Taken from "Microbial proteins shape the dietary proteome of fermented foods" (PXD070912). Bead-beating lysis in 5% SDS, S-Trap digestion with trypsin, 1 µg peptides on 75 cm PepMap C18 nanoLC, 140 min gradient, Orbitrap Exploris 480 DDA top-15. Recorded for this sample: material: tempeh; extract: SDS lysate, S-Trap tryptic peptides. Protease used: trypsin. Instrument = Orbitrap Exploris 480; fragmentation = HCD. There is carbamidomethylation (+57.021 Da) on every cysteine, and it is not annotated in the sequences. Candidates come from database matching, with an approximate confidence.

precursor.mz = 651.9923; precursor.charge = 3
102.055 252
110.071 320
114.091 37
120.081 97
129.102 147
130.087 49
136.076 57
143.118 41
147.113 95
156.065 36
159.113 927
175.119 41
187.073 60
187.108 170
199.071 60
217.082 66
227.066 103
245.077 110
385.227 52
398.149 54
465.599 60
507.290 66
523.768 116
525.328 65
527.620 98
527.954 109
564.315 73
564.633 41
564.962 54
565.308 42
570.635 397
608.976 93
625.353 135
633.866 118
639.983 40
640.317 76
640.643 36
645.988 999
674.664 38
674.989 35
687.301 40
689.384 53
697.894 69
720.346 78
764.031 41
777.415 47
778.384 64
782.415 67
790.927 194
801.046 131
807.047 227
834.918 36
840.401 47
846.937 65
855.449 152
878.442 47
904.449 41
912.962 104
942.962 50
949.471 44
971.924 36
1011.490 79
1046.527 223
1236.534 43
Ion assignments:
- y1, 175.12
- y4, 525.33
- y6^2, 385.23
- y8^2, 507.29
- y10^2, 633.87
- y11^2, 697.89
- y13^2, 790.93
- y13^3, 527.62
- y14^2, 855.45
- y14^3, 570.64
- y15^2, 912.96
- y15^3, 608.98
- b2, 245.08
- y10-NH3^2, 625.35
- y11-NH3^2, 689.38
- y13-NH3^2, 782.42
- y14-NH3^2, 846.94
- y15-NH3^2, 904.45
- b2-H2O, 227.07
- a1, 102.06
- a2, 217.08
- precursor-H2O^3, 645.99
- imm. F, 120.08
- y13^3+i, 527.95
Interpretation: EDEGEQPRPFPFPRPR
Match confidence: 0.99
Modified residues: none
Formula: C87H128N26O26
Theoretical neutral mass: 1952.9493 Da
Precursor mass error: +2.9 ppm
Matched intensity: 48%
Cleavages seen: 9 of 15
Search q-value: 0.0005
Precursor neutral mass: 1952.955 Da
Order not shown by the fragments: G4-E5, P7-R8, P9-F10, P11-F12, P13-P15